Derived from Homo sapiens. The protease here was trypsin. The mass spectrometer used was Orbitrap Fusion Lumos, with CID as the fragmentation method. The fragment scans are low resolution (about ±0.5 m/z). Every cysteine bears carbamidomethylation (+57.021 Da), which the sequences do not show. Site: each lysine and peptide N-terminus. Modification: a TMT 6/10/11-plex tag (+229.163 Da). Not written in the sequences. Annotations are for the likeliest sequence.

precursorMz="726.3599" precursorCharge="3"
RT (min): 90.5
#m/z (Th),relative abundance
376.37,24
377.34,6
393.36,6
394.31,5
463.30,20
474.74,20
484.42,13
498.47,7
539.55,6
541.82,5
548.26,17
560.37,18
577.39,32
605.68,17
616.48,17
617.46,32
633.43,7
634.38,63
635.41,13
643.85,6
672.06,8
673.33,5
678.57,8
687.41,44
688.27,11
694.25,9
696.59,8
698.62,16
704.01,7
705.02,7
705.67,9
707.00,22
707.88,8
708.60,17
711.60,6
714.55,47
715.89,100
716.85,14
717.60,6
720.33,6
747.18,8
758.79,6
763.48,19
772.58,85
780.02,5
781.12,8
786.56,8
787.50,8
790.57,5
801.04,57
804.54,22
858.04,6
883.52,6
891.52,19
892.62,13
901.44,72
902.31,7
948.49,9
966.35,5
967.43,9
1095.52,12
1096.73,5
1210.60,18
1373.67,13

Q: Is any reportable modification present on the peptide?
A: None.

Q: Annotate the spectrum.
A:
376.37 → y(1)
377.34 → y(1) iso1
463.30 → y(2)
474.74 → b(8)^2
484.42 → y(7)^2
541.82 → y(8)^2
548.26 → b(9)^2
560.37 → y(3)-17
577.39 → y(3)
605.68 → b(10)^2
616.48 → y(4)-18
634.38 → y(4)
635.41 → y(4) iso1
643.85 → y(10)^2
687.41 → b(11)^2
707.00 → b(12)-18^2
715.89 → b(12)^2
763.48 → b(6) or b(13)-18^2
772.58 → b(13)^2
786.56 → y(6)-18
801.04 → b(14)^2
804.54 → y(6)
891.52 → b(7)
892.62 → b(7) iso1
901.44 → b(16)^2
948.49 → b(8)
1095.52 → b(9)
1210.60 → b(10)
1373.67 → b(11)

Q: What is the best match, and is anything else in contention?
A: GASCSAQGFDYGLGNSK (99%)

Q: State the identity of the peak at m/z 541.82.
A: m/z: 541.82 | Ion: y(8)^2 | Description: the last 8 residues (DYGLGNSK), charge 2+

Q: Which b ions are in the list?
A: b7, b8, b9, b10, b11, b12, b13, b14 and b16.

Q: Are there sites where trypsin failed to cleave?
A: The peptide contains none.

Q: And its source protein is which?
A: E3 ubiquitin-protein ligase MYCBP2 (MYCBP2, O75592), residues 2697 to 2713.